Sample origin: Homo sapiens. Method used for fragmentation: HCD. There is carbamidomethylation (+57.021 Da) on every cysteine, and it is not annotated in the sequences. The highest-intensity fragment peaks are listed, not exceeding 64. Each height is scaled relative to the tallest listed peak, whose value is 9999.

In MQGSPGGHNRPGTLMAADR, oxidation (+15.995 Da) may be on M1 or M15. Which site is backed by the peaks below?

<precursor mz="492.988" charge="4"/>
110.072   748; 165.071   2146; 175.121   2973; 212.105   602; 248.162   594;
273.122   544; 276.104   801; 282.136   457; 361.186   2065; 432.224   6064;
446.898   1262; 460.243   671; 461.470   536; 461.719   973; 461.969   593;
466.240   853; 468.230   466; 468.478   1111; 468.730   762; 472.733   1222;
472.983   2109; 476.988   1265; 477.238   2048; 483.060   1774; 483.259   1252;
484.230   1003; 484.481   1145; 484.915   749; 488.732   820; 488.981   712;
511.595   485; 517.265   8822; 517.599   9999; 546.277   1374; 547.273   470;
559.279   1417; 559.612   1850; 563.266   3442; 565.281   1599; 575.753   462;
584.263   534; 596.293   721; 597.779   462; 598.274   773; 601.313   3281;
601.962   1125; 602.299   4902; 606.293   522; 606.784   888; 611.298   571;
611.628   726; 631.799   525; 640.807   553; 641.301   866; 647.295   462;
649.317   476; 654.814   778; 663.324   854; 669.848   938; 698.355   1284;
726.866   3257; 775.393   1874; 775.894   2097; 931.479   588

The evidence from y15+++ at 517.265, y5+ at 563.266 and y11++ at 601.313 fits M1 and not M15. The residue carrying it is M1: M(ox)QGSPGGHNRPGTLMAADR.

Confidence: confident, 99%
What each peak is: immonium H = 110.07, y1+ = 175.12, b2-CH4SO+ = 212.11, y2-NH3+ = 273.12, b2+ = 276.10, y5++ = 282.14, y3+ = 361.19, y4+ = 432.22, y12+++ = 446.90, y9++ = 466.24, precursor-CH4SO++++ = 476.99, precursor-CH4SO++++ iso1 = 477.24, y14+++ = 484.92, precursor-NH3++++ = 488.73, precursor-NH3++++ iso1 = 488.98, y15+++ = 517.27, y15+++ iso1 = 517.60, y16+++ = 546.28, y5+ = 563.27, y17+++ = 565.28, y11++ = 601.31, b13++ = 647.30, y12++ = 669.85, y13++ = 698.36, y14++ = 726.87, y15++ = 775.39, y15++ iso1 = 775.89, y9+ = 931.48